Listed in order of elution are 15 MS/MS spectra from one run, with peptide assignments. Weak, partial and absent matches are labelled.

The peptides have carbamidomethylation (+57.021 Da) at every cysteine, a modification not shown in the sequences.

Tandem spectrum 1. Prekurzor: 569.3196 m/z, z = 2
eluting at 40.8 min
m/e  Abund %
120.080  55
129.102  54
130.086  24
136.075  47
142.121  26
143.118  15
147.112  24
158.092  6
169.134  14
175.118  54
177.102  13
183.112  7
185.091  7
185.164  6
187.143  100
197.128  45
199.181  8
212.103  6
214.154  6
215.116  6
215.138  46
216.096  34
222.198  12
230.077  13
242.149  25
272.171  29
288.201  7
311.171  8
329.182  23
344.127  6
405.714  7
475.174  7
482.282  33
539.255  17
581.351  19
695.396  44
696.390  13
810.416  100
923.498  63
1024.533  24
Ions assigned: y1 = 175.118, y2 = 288.201, y4 = 482.282, y5 = 581.351, y6 = 695.396, y7 = 810.416, y7^2 = 405.714, y8 = 923.498, y9 = 1024.533, b2 = 215.138, y1-NH3 = 158.092, b2-H2O = 197.128, a2 = 187.143, internal N(deam)N = 230.077
ID: ITLN(deam)NVGHLR
Confidence: confident, 98%

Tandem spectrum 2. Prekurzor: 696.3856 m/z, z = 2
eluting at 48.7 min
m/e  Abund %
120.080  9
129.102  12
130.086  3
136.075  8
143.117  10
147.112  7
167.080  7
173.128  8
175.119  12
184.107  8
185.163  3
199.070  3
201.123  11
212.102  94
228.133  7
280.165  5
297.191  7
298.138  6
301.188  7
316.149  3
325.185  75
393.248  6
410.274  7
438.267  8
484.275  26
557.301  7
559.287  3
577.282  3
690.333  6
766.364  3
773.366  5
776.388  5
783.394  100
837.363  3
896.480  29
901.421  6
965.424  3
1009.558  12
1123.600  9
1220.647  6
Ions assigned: y1 = 147.112, y3 = 301.188, y5 = 557.301, y7 = 783.394, y8 = 896.480, y9 = 1009.558, y10 = 1123.600, y11 = 1220.647, y1-H2O = 129.102, y1-NH3 = 130.086, y7-NH3 = 766.364, a2 = 143.117, internal PNI = 325.185, internal PNIL = 438.267
ID: AVPNILPEQQGPK selected as M+1
Confidence: confident, 99%

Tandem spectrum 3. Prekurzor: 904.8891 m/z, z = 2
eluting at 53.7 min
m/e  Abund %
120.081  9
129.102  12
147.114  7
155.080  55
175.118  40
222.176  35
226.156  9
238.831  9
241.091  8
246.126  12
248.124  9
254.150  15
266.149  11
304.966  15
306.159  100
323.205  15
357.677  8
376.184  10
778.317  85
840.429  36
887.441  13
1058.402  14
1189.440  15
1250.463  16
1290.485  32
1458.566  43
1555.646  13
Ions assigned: y1 = 175.118, y2 = 306.159, y10 = 1058.402, y11 = 1189.440, y12 = 1290.485, y14 = 1458.566, y15 = 1555.646, y15^2 = 778.317, b2 = 155.080, b3 = 254.150, a3 = 226.156, internal PPA = 266.149
ID: PGVPPATMSGSMMGSDMR
Confidence: probable, 90%

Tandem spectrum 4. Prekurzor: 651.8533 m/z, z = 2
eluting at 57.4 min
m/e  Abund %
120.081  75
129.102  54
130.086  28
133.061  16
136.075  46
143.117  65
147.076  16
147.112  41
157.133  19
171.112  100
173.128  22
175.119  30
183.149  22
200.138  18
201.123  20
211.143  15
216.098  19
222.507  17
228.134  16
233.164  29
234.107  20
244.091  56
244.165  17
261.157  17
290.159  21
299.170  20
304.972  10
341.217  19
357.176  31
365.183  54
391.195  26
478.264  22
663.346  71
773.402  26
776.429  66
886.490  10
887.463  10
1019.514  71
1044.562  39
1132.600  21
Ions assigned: y1 = 147.112, y3 = 365.183, y4 = 478.264, y6 = 663.346, y7 = 776.429, y9 = 1019.514, y10 = 1132.600, b2 = 171.112, y1-H2O = 129.102, y1-NH3 = 130.086, y8-NH3 = 887.463, a2 = 143.117, internal IS-CO = 173.128, internal IS = 201.123, internal N(deam)Q-CO = 216.098, internal N(deam)Q = 244.091, internal QIG = 299.170, internal LN(deam)Q = 357.176
ID: VALN(deam)QIGQISMK
Confidence: confident, 98%

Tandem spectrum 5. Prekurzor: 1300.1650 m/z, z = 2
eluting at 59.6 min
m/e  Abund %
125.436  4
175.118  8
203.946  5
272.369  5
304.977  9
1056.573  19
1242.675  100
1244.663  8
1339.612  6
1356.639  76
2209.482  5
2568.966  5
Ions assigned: -
ID: no reliable match

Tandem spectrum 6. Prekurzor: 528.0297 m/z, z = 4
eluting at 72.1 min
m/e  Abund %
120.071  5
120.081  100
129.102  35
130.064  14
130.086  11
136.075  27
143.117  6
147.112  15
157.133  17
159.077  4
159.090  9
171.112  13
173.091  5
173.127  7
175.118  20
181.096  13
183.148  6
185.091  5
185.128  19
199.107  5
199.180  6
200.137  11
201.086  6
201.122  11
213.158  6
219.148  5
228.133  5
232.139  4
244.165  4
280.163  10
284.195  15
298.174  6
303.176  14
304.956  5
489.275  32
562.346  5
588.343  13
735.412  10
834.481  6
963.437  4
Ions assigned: y1 = 175.118, y2 = 232.139, y3 = 303.176, y5 = 489.275, y6 = 588.343, y7 = 735.412, y8 = 834.481, b9 = 963.437, internal GI-CO = 143.117, internal GI = 171.112, internal AE-CO = 173.091, internal TV-CO = 173.127, internal PT-H2O = 181.096, internal PT = 199.107, internal KA = 200.137, internal AE = 201.086, internal TV = 201.122, internal VAG = 228.133, internal PTV-H2O = 280.163, internal PTV = 298.174, F immonium = 120.081, Y immonium = 136.075
ID: IKAEYEGDGIPTVFVSVAGR selected as M+1
Confidence: probable, 90%

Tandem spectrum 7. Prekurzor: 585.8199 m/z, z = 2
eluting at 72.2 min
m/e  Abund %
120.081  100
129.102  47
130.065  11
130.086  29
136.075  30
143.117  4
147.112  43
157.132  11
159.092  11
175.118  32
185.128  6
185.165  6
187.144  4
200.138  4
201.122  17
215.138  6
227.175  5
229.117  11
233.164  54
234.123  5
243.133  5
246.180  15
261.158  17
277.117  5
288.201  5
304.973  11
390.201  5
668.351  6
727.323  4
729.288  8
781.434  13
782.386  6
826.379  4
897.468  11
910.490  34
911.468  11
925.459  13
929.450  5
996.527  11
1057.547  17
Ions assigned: y1 = 147.112, y2 = 246.180, y6 = 668.351, y7 = 781.434, y9 = 1057.547, b2 = 261.158, b3 = 390.201, b6 = 727.323, b8 = 925.459, y1-H2O = 129.102, y1-NH3 = 130.086, a2 = 233.164, a8 = 897.468, internal IS = 201.122, internal EI-CO = 215.138, internal EI = 243.133, internal FE = 277.117, F immonium = 120.081
ID: LFEISDVVVK with a sodium ion in place of a proton (+21.982 Da); the site is not settled
Confidence: probable, 90%

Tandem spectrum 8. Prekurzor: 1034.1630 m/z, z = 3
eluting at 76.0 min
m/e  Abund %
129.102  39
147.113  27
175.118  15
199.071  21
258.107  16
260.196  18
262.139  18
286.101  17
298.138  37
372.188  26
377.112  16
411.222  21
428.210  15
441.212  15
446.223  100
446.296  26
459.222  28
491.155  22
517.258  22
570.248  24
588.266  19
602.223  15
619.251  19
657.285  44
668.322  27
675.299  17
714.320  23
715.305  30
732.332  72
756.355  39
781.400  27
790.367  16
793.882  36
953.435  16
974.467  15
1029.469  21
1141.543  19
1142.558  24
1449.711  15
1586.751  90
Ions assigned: y1 = 147.113, y2 = 262.139, y4 = 446.223, y5 = 517.258, y7 = 790.367, y8 = 953.435, y14 = 1586.751, y14^2 = 793.882, b3 = 377.112, b4 = 491.155, b5 = 619.251, b6 = 732.332, b9 = 1029.469, b10 = 1142.558, y1-H2O = 129.102, y4-H2O = 428.210, b5-NH3 = 602.223, b6-H2O = 714.320, b6-NH3 = 715.305, internal QE = 258.107, internal PAE = 298.138, internal ENK = 372.188, internal LPAE = 411.222, internal SENK = 459.222, internal PAELQE = 668.322
ID: CSENKLPAELQELPGLTHQYWSAPSDK selected as M+2
Confidence: confident, 98%

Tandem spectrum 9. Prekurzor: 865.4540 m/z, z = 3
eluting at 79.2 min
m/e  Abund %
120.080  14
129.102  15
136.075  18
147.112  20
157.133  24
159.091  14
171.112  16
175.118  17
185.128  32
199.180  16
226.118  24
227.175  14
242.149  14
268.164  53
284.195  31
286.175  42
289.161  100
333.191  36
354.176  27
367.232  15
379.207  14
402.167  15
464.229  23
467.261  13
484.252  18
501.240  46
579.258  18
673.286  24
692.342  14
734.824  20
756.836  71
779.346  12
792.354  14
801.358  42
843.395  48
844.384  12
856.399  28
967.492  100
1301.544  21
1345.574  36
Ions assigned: y1 = 175.118, y2 = 289.161, y4 = 501.240, y8 = 967.492, y8^2 = 484.252, b2 = 171.112, b3 = 284.195, internal PQQ = 354.176, internal IPQQ = 467.261, F immonium = 120.080
ID: VALVEFADNLNQSLIPQQIPN(deam)NR
Confidence: probable, 85%

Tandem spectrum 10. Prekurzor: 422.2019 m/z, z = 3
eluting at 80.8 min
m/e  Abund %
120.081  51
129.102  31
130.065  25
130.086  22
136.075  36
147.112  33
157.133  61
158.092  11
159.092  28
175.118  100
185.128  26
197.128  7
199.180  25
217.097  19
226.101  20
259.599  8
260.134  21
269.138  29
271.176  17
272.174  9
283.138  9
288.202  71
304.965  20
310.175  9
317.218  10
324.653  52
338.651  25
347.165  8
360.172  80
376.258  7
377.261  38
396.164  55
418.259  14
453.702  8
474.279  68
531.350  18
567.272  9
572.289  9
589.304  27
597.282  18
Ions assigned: y1 = 175.118, y2 = 288.202, y3 = 474.279, y4 = 589.304, y9^2 = 597.282, b2 = 185.128, y1-NH3 = 158.092, a2 = 157.133, a3 = 271.176, W immonium = 159.092
ID: ALNPLEDWLR + a calcium ion in place of two protons (+37.947 Da) (site open)
Confidence: probable, 90%

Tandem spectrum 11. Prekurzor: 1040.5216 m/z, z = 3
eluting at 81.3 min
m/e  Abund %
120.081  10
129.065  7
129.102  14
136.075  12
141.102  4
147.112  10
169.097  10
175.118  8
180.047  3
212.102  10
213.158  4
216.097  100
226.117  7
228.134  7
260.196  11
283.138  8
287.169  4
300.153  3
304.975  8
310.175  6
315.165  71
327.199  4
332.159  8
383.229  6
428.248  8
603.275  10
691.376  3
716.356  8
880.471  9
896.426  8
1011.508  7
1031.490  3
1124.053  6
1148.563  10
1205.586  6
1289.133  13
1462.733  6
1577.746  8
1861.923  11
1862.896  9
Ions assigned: y1 = 147.112, y2 = 260.196, y8 = 880.471, y9 = 1011.508, y10 = 1148.563, y13 = 1462.733, y14 = 1577.746, y17 = 1861.923, y24^2 = 1289.133, b2 = 216.097, b3 = 315.165, b4 = 428.248, y1-H2O = 129.102, a3 = 287.169, internal PA-CO = 141.102, internal PA = 169.097, internal NP = 212.102, internal VI = 213.158, internal IN = 228.134, internal NPA = 283.138, internal ELG = 300.153, internal NVI = 327.199, internal PAY = 332.159, internal PAYAAE = 603.275, Y immonium = 136.075
ID: TNVINPAYAAELGQVDNSLHMGYSALEIK selected as M+1
Confidence: probable, 85%

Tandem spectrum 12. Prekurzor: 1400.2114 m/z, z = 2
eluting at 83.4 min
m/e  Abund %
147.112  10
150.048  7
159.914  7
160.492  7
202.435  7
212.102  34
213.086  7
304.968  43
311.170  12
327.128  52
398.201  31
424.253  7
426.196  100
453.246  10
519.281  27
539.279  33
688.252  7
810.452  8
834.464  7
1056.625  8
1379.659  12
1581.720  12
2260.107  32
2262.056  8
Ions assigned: y1 = 147.112, y5 = 519.281, y8 = 834.464, y13 = 1379.659, y15 = 1581.720, y21 = 2260.107, b2 = 213.086, b3 = 327.128, b4 = 426.196, b5 = 539.279, a4 = 398.201, internal PN = 212.102, internal PNV = 311.170, internal PNVI = 424.253, internal PNLQ = 453.246
ID: DPNVIPNLQLLSDSSGQWTTLGSEVK selected as M+1
Confidence: probable, 90%

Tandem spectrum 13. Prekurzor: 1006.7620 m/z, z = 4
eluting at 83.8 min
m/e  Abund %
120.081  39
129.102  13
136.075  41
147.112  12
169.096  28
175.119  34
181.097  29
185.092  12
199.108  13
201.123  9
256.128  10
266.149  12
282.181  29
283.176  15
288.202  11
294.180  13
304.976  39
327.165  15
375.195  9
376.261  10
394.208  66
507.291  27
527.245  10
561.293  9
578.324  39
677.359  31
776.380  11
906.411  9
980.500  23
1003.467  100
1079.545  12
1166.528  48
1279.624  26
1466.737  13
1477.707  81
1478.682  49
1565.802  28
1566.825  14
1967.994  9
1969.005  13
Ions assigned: y1 = 175.119, y5 = 561.293, y8 = 906.411, y9 = 1003.467, y10 = 1166.528, y11 = 1279.624, y13 = 1477.707, b7 = 776.380, b13 = 1466.737, b14 = 1565.802, b18 = 1967.994, internal AP = 169.096, internal PT-H2O = 181.097, internal PS = 185.092, internal PT = 199.108, internal VT = 201.123, internal APP = 266.149, internal LAP = 282.181, internal PPAQ = 394.208, internal PPAQL = 507.291, internal PPAQLA = 578.324, internal PTHLEV = 677.359, F immonium = 120.081, Y immonium = 136.075, b18+i = 1969.005
ID: AAIEDYLLPTHLEVPSFAPPAQLAPTIYPSEEGVTER selected as M+2
Confidence: probable, 90%

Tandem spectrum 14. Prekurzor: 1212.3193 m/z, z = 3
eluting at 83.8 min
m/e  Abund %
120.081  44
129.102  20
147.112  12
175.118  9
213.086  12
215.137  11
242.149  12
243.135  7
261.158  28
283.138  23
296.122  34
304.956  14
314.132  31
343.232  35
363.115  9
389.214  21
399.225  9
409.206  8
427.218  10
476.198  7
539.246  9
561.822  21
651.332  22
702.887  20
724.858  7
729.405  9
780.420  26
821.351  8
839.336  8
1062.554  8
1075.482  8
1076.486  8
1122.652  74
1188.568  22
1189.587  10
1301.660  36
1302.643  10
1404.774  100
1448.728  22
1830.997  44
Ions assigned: y1 = 147.112, y3 = 343.232, y10 = 1122.652, y10^2 = 561.822, y13 = 1404.774, y13^2 = 702.887, y17 = 1830.997, b2 = 243.135, b7^2 = 409.206, b9 = 1075.482, b10 = 1188.568, b11 = 1301.660, b11^2 = 651.332, b12 = 1448.728, b12^2 = 724.858, y1-H2O = 129.102, a2 = 215.137, internal PD = 213.086, internal LQ = 242.149, internal LF = 261.158, internal PGQ = 283.138, internal PDT-H2O = 296.122, internal PDT = 314.132, internal FLQ = 389.214, internal LPDT = 427.218, internal PPTQD = 539.246, F immonium = 120.081, b9+i = 1076.486
ID: ELSLMKDEELLFLQLPDTLPGQPPTQDIKPVK selected as M+2
Confidence: probable, 90%

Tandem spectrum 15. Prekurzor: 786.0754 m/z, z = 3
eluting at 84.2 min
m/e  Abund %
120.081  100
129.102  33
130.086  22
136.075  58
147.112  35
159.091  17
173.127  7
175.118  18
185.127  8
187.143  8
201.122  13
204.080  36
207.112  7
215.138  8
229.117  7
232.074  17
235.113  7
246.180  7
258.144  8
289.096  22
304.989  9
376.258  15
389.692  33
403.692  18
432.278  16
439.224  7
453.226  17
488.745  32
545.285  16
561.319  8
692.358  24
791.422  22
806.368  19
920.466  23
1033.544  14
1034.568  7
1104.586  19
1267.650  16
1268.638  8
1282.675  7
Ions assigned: y1 = 147.112, y2 = 246.180, y3^2 = 173.127, y4 = 432.278, y5 = 561.319, y6 = 692.358, y7 = 791.422, y8 = 920.466, y9 = 1033.544, y10 = 1104.586, y11 = 1267.650, b7 = 806.368, b7^2 = 403.692, b8^2 = 453.226, b9^2 = 488.745, b10^2 = 545.285, y1-H2O = 129.102, y1-NH3 = 130.086, internal AL = 185.127, internal EV-CO = 201.122, internal EV = 229.117, Y immonium = 136.075
ID: VN(deam)DKNPHVALYALEVMESVVK
Confidence: possible, 50%
Other candidates: VNDKN(deam)PHVALYALEVMESVVK (possible, 45%)
The peaks do not settle the modification site.

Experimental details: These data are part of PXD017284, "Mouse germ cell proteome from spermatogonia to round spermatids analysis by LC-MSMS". The sample was taken from Mus musculus. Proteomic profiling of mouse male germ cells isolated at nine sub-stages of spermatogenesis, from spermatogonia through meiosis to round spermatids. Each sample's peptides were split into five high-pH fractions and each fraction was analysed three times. Experimental condition: material: male germ cells; fraction: fraction 3. Proteins were cut into peptides with trypsin. Peptides were fragmented with HCD and the spectra were recorded on Q Exactive HF.